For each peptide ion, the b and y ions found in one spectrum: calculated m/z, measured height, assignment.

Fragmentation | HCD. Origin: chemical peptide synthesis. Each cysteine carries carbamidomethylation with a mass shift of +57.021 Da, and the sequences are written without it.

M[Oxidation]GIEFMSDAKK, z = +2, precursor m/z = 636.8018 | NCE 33
pico m/z 147.113, int. 4099 [y1]
pico m/z 205.064, int. 5601 [b2]
pico m/z 275.208, int. 1300 [y2]
pico m/z 318.148, int. 8599 [b3]
pico m/z 346.245, int. 2400 [y3]
pico m/z 447.191, int. 1100 [b4]
pico m/z 461.272, int. 800 [y4]
pico m/z 534.773, int. 300 [y9++]
pico m/z 548.304, int. 2800 [y5]
pico m/z 679.344, int. 3501 [y6]
pico m/z 826.413, int. 5801 [y7]
pico m/z 955.455, int. 10000 [y8]
pico m/z 1068.539, int. 1400 [y9]
pico m/z 1125.561, int. 2000 [y10]

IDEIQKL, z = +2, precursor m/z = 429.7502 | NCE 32
pico m/z 132.102, int. 2300 [y1]
pico m/z 229.118, int. 6201 [b2]
pico m/z 260.197, int. 9399 [y2]
pico m/z 358.161, int. 7202 [b3]
pico m/z 388.255, int. 3601 [y3]
pico m/z 471.245, int. 200 [b4]
pico m/z 501.340, int. 2300 [y4]
pico m/z 630.382, int. 3799 [y5]
pico m/z 727.398, int. 1100 [b6]
pico m/z 745.409, int. 10000 [y6]

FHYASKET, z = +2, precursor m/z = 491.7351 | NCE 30
pico m/z 120.066, int. 4399 [y1]
pico m/z 285.135, int. 10000 [b2]
pico m/z 349.671, int. 900 [y6++]
pico m/z 367.685, int. 400 [b6++]
pico m/z 377.203, int. 800 [y3]
pico m/z 418.201, int. 5200 [y7++]
pico m/z 432.206, int. 1899 [b7++]
pico m/z 448.198, int. 2100 [b3]
pico m/z 464.235, int. 2100 [y4]
pico m/z 519.235, int. 700 [b4]
pico m/z 535.272, int. 1300 [y5]
pico m/z 606.267, int. 900 [b5]
pico m/z 698.336, int. 4199 [y6]
pico m/z 734.362, int. 400 [b6]

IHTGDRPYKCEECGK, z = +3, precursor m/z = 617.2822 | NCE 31
pico m/z 147.113, int. 300 [y1]
pico m/z 204.134, int. 500 [y2]
pico m/z 251.150, int. 4399 [b2]
pico m/z 352.198, int. 400 [b3]
pico m/z 364.165, int. 900 [y3]
pico m/z 493.208, int. 200 [y4]
pico m/z 585.750, int. 200 [y9++]
pico m/z 622.250, int. 200 [y5]
pico m/z 663.800, int. 600 [y10++]
pico m/z 743.841, int. 100 [b12++]
pico m/z 749.824, int. 2100 [y12++]
pico m/z 782.281, int. 300 [y6]
pico m/z 800.348, int. 10000 [y13++]
pico m/z 852.367, int. 200 [b14++]
pico m/z 868.878, int. 700 [y14++]
pico m/z 1170.492, int. 300 [y9]

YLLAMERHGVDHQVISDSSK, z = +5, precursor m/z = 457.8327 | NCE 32
pico m/z 147.113, int. 4055 [y1]
pico m/z 234.145, int. 2974 [y2]
pico m/z 277.155, int. 3784 [b2]
pico m/z 321.177, int. 7295 [y3]
pico m/z 390.239, int. 540 [b3]
pico m/z 436.204, int. 2433 [y4]
pico m/z 500.757, int. 1621 [y9++]
pico m/z 523.236, int. 10000 [y5]
pico m/z 558.270, int. 540 [y10++]
pico m/z 565.280, int. 1081 [y15+++]
pico m/z 588.307, int. 270 [b15+++]
pico m/z 607.804, int. 270 [y11++]
pico m/z 608.960, int. 1351 [y16+++]
pico m/z 632.639, int. 3784 [y17+++]
pico m/z 636.320, int. 6758 [y6]
pico m/z 643.322, int. 1351 [b11++]
pico m/z 670.334, int. 1621 [y18+++]
pico m/z 711.851, int. 1621 [b12++]
pico m/z 735.388, int. 3784 [y7]
pico m/z 775.880, int. 540 [b13++]
pico m/z 863.447, int. 1081 [y8]
pico m/z 1000.506, int. 270 [y9]

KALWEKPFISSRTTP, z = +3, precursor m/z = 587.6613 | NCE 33
pico m/z 116.071, int. 2246 [y1]
pico m/z 200.139, int. 1123 [b2]
pico m/z 313.223, int. 1123 [b3]
pico m/z 427.250, int. 337 [b7++]
pico m/z 474.267, int. 337 [y4]
pico m/z 499.303, int. 786 [b4]
pico m/z 500.784, int. 449 [b8++]
pico m/z 503.272, int. 2134 [y9++]
pico m/z 557.326, int. 337 [b9++]
pico m/z 561.299, int. 1573 [y5]
pico m/z 567.319, int. 1910 [y10++]
pico m/z 628.345, int. 1685 [b5]
pico m/z 631.841, int. 449 [y11++]
pico m/z 648.331, int. 8091 [y6]
pico m/z 724.880, int. 1910 [y12++]
pico m/z 756.440, int. 1573 [b6]
pico m/z 761.415, int. 5055 [y7]
pico m/z 772.933, int. 225 [b13++]
pico m/z 781.422, int. 2696 [y13++]
pico m/z 816.941, int. 2809 [y14++]
pico m/z 823.457, int. 449 [b14++]
pico m/z 908.484, int. 3146 [y8]
pico m/z 1000.561, int. 225 [b8]
pico m/z 1005.536, int. 10000 [y9]
pico m/z 1133.631, int. 786 [y10]
pico m/z 1262.674, int. 449 [y11]

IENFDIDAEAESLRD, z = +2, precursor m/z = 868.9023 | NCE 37
pico m/z 243.134, int. 7002 [b2]
pico m/z 290.146, int. 1100 [y2]
pico m/z 357.177, int. 3799 [b3]
pico m/z 403.230, int. 700 [y3]
pico m/z 490.262, int. 4099 [y4]
pico m/z 504.245, int. 400 [b4]
pico m/z 619.305, int. 1899 [y5]
pico m/z 690.342, int. 5298 [y6]
pico m/z 802.384, int. 100 [b14++]
pico m/z 819.384, int. 2600 [y7]
pico m/z 890.421, int. 10000 [y8]
pico m/z 1005.448, int. 9800 [y9]
pico m/z 1118.532, int. 6001 [y10]
pico m/z 1233.559, int. 5200 [y11]
pico m/z 1380.628, int. 2000 [y12]
pico m/z 1494.671, int. 1500 [y13]

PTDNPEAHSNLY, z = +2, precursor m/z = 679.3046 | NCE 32
pico m/z 182.081, int. 1801 [y1]
pico m/z 199.108, int. 4199 [b2]
pico m/z 295.165, int. 1600 [y2]
pico m/z 314.135, int. 3999 [b3]
pico m/z 417.193, int. 100 [y7++]
pico m/z 428.178, int. 4299 [b4]
pico m/z 431.688, int. 2300 [b8++]
pico m/z 465.719, int. 500 [y8++]
pico m/z 475.204, int. 3000 [b9++]
pico m/z 496.240, int. 300 [y4]
pico m/z 525.230, int. 400 [b5]
pico m/z 532.226, int. 10000 [b10++]
pico m/z 580.254, int. 900 [y10++]
pico m/z 588.768, int. 3000 [b11++]
pico m/z 633.299, int. 3301 [y5]
pico m/z 654.273, int. 1000 [b6]
pico m/z 704.336, int. 2000 [y6]
pico m/z 725.310, int. 1500 [b7]
pico m/z 833.379, int. 500 [y7]
pico m/z 862.369, int. 1700 [b8]
pico m/z 930.432, int. 5000 [y8]
pico m/z 949.401, int. 1000 [b9]
pico m/z 1044.474, int. 1200 [y9]
pico m/z 1063.444, int. 1300 [b10]
pico m/z 1159.501, int. 1700 [y10]
pico m/z 1176.528, int. 300 [b11]
pico m/z 1260.549, int. 1600 [y11]

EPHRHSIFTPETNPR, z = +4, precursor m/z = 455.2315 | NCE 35
pico m/z 136.589, int. 300 [y2++]
pico m/z 175.119, int. 4099 [y1]
pico m/z 227.103, int. 1700 [b2]
pico m/z 244.135, int. 200 [y4++]
pico m/z 272.172, int. 8101 [y2]
pico m/z 357.182, int. 1500 [y6++]
pico m/z 369.189, int. 1100 [b9+++]
pico m/z 372.680, int. 1700 [b6++]
pico m/z 386.215, int. 3601 [y3]
pico m/z 429.222, int. 2100 [b7++]
pico m/z 487.262, int. 10000 [y4]
pico m/z 502.757, int. 2700 [b8++]
pico m/z 520.263, int. 400 [b4]
pico m/z 531.274, int. 1000 [y13+++]
pico m/z 553.281, int. 3201 [b9++]
pico m/z 601.807, int. 200 [b10++]
pico m/z 657.322, int. 600 [b5]
pico m/z 666.328, int. 300 [b11++]
pico m/z 713.358, int. 1400 [y6]
pico m/z 744.354, int. 400 [b6]
pico m/z 796.408, int. 200 [y13++]
pico m/z 822.400, int. 100 [b14++]
pico m/z 857.438, int. 400 [b7]
pico m/z 1004.506, int. 300 [b8]
pico m/z 1105.554, int. 300 [b9]